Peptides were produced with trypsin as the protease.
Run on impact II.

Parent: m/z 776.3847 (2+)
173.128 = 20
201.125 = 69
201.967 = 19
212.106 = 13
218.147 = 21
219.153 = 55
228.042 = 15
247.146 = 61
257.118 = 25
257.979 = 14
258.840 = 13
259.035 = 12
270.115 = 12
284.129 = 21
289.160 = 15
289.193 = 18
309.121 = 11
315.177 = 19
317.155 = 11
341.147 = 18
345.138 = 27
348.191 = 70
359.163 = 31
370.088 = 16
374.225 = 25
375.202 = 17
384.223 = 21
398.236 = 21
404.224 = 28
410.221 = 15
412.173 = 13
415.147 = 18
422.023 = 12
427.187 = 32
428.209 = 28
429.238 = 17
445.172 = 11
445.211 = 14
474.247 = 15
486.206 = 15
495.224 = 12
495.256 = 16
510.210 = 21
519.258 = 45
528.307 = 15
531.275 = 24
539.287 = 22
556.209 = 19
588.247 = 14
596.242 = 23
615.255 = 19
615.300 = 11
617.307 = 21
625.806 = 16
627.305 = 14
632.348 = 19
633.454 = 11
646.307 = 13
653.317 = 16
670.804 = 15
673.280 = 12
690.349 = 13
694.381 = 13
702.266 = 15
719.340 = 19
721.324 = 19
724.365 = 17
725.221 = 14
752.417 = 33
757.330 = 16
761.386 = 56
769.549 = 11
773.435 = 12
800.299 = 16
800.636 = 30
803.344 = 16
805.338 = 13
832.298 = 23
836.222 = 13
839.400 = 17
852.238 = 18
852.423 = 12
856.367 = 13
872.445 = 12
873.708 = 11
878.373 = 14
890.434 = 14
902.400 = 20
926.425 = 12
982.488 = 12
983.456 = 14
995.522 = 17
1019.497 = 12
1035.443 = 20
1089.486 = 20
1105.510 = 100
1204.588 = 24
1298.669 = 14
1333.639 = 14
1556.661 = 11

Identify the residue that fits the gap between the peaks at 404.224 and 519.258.
The peaks are 115.034 apart, matching aspartate (D) with residue mass 115.027.

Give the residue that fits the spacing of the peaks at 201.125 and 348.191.
The separation is 147.066, consistent with phenylalanine (F) at residue mass 147.068.

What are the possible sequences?
TVFVSEQELDWAK
Match probability: 0.99
Not ruled out: none in contention

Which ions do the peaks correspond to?
- 218.15: y2
- 404.22: y3
- 519.26: y4
- 632.35: y5
- 761.39: y6
- 1105.51: y9
- 1204.59: y10
- 201.13: b2
- 348.19: b3
- 1333.64: y11-H2O
- 173.13: a2

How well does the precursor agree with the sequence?
Calculation gives m/z 776.3881, hence an error of -4.4 ppm.

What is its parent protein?
Sidoreflexin (Sfxn2, A6JHN0), residues 35 to 47.

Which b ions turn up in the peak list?
b2 and b3.

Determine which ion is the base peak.
Peak at m/z 1105.510, assigned y9: the last 9 residues (SEQELDWAK), charge 1+.